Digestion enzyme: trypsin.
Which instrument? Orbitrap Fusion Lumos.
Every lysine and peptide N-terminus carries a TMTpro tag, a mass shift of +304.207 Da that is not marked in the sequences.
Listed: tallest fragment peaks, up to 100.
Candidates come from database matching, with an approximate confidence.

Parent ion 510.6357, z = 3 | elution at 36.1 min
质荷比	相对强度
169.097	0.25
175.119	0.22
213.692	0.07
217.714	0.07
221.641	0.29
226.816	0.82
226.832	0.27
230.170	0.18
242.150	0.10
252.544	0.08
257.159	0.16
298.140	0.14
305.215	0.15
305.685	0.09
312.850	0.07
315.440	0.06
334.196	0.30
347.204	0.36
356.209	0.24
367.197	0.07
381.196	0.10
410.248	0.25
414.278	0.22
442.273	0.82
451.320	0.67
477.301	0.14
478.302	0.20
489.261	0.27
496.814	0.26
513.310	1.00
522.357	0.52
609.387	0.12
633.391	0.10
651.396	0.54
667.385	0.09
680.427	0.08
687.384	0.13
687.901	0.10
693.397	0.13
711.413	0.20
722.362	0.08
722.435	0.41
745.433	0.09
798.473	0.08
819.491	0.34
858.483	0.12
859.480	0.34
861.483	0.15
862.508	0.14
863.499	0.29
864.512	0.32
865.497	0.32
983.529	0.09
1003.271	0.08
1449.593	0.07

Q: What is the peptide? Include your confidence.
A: HAPTPAEAK (confidence 99%)

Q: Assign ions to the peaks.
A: 169.097 [int AP] | 221.641 [b1^2] | 257.159 [b2^2] | 298.140 [int PAE] | 305.215 [cleaved tag] | 305.685 [b3^2] | 347.204 [b4-H2O^2] | 356.209 [b4^2] | 367.197 [int APTP] | 410.248 [y5^2] | 414.278 [a1] | 442.273 [b1] | 451.320 [y1] | 513.310 [b2] | 522.357 [y2] | 633.391 [y3-H2O] | 651.396 [y3] | 693.397 [b4-H2O] | 711.413 [b4] | 722.435 [y4] | 819.491 [y5] | 861.483 [b6-H2O]